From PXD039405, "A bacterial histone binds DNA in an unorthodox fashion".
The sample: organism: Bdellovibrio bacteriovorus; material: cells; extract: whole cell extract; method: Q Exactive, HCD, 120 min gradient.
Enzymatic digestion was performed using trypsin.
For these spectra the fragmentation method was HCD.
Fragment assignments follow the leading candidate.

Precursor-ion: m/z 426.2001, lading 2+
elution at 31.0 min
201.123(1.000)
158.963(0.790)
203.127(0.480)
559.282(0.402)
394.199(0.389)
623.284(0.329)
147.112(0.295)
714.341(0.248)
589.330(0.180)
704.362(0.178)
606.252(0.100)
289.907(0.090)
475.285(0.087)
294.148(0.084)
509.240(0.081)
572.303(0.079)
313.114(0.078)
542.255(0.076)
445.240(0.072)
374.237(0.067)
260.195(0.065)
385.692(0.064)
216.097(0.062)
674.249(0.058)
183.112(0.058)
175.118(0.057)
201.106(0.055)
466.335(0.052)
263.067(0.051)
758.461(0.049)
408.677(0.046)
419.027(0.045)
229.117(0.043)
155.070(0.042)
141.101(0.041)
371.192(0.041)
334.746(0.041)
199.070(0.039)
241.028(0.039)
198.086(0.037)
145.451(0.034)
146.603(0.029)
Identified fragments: {"y1": 147.112, "y2": 260.195, "y3": 374.237, "y4": 475.285, "y5": 589.330, "y6": 704.362, "b2": 263.067, "y5-NH3": 572.303, "b2-CH4SO": 199.070, "b3-CH4SO": 313.114, "parent-CH4SO++": 394.199}
Assignment: M[Oxidation]DNTNLK
Confidence in the match: 99%
Intensity explained: 25%; Cleavages seen: 6 of 6; Source protein: Pyruvate dehydrogenase E1 component (B9G79_16325, A0A1Z3NC53); Organism: Bdellovibrio bacteriovorus; Measured neutral mass: 850.386 Da